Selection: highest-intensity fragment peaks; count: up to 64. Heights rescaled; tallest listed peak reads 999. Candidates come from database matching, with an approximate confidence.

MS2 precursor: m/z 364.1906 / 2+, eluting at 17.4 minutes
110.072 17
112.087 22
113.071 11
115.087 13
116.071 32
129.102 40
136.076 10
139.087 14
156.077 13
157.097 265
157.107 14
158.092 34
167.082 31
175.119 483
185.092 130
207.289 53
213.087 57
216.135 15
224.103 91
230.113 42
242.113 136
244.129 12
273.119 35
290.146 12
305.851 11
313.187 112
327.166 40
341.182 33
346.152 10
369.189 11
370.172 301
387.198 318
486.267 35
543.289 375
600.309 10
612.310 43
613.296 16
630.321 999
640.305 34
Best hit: PSGVPDR - highly likely, 90%
Modified residues: none; Formula: C30H50N10O11; Monoisotopic mass: 726.3661 Da; Mass error: +0.8 ppm; Bonds covered: 6 of 6; Order not fixed by the main ion series: none
Assigned peaks:
- y1+, 175.12
- y2+, 290.15
- y3+, 387.20
- y4+, 486.27
- y5+, 543.29
- y6+, 630.32
- b2+, 185.09
- b3+, 242.11
- b4+, 341.18
- y1-H2O+, 157.11
- y1-NH3+, 158.09
- y2-NH3+, 273.12
- y3-H2O+, 369.19
- y3-NH3+, 370.17
- y6-H2O+, 612.31
- y6-NH3+, 613.30
- b2-H2O+, 167.08
- b3-H2O+, 224.10
- a2+, 157.10
- a4+, 313.19
- PD internal, 213.09
- SGV internal, 244.13
- Imm-R-NH3, 112.09

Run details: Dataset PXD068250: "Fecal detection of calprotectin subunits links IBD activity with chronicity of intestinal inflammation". Biological source: Homo sapiens. For digestion, trypsin was used. Fragmentation was carried out by HCD, with Orbitrap Eclipse as the instrument.